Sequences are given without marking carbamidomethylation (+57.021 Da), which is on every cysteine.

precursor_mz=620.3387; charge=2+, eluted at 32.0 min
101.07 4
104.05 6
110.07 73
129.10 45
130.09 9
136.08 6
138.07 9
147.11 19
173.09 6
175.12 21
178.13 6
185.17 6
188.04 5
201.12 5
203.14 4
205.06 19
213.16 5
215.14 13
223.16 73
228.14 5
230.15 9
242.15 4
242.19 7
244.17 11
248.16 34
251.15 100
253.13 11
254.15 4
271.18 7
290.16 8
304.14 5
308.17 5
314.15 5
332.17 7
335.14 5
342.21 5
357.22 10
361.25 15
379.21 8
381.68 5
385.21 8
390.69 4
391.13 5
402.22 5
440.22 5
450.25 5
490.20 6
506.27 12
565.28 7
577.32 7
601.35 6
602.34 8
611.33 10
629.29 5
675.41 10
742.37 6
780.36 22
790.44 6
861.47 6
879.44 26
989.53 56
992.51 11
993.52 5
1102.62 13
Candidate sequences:
  HLGAADGSAVITK, probability 0.99
Mods: none; Molecular formula: C53H90N16O18; Calculated mass: 1238.6619 Da; Bond coverage: 10 of 12; Observed mass: 1238.663 Da; Stretches of unproven order: G7-A9
What each peak is: y1 +K at 147.11, y2 +T at 248.16, y3 +I at 361.25, y7 at 675.41, y8 +D at 790.44, y9 +A at 861.47, y11 +GA at 989.53, y12 +L at 1102.62, b2 +HL at 251.15, b3 +G at 308.17, b4 +A at 379.21, b5 +A at 450.25, b6 +D at 565.28, b9 +GSA at 780.36, b9²⁺ at 390.69, b10 +V at 879.44, b10²⁺ at 440.22, b11 +I at 992.51, y1-H2O at 129.10, y1-NH3 at 130.09, y2-H2O at 230.15, y6-NH3 at 601.35, b3-H2O at 290.16, b9-H2O²⁺ at 381.68, a2 at 223.16, prec-H2O²⁺ at 611.33, int VI-CO at 185.17, int VI at 213.16, int IT at 215.14, int LGA at 242.15, immonium H at 110.07

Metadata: The sample was sourced from Marchantia polymorpha. Digestion was done with trypsin. Acquisition: HCD on Q Exactive.